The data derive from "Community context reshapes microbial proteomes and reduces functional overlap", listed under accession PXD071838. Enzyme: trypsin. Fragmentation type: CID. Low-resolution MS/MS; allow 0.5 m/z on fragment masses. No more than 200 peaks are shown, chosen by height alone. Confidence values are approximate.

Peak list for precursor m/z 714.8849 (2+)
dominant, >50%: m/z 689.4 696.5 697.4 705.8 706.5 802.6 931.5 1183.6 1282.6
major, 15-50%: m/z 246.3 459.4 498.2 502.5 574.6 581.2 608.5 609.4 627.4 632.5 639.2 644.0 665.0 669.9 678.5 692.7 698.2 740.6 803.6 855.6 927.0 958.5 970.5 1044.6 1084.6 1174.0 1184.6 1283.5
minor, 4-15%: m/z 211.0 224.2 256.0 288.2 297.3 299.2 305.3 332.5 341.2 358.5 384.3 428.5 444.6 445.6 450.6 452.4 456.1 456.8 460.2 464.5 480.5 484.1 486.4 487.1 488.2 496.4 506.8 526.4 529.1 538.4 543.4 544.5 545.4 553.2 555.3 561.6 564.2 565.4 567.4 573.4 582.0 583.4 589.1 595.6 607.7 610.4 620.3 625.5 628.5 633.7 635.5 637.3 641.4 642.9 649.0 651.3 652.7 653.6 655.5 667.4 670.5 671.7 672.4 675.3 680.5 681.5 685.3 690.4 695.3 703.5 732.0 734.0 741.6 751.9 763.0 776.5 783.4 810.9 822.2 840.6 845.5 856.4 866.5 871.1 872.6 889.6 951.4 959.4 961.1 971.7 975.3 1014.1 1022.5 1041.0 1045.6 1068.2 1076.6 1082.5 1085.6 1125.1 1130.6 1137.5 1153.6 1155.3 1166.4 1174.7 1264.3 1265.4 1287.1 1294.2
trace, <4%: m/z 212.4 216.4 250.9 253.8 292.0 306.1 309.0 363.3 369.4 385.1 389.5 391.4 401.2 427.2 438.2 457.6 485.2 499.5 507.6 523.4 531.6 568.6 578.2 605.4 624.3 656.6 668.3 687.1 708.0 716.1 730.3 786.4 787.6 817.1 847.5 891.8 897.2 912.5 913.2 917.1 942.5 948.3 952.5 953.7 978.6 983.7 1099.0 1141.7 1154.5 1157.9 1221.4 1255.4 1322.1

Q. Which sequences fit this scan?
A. AAIELELDDNVVK (prob. 0.99)

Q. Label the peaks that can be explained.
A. 246.3 is y(2)+, 459.4 is y(4)+, 574.6 is y(5)+, 689.4 is y(6)+, 802.6 is y(7)+, 931.5 is y(8)+, 1044.6 is y(9)+, 644.0 is y(11)++, 498.2 is b(5)+, 627.4 is b(6)+, 740.6 is b(7)+, 855.6 is b(8)+, 970.5 is b(9)+, 1084.6 is b(10)+, 1183.6 is b(11)+, 1282.6 is b(12)+, 480.5 is b(5)-H2O+, 705.8 is prec-H2O++, 460.2 is y(4)+ isotope, 628.5 is b(6)+ isotope, 690.4 is y(6)+ isotope, 741.6 is b(7)+ isotope, 803.6 is y(7)+ isotope, 1045.6 is y(9)+ isotope, 1085.6 is b(10)+ isotope, 1184.6 is b(11)+ isotope, 1283.5 is b(12)+ isotope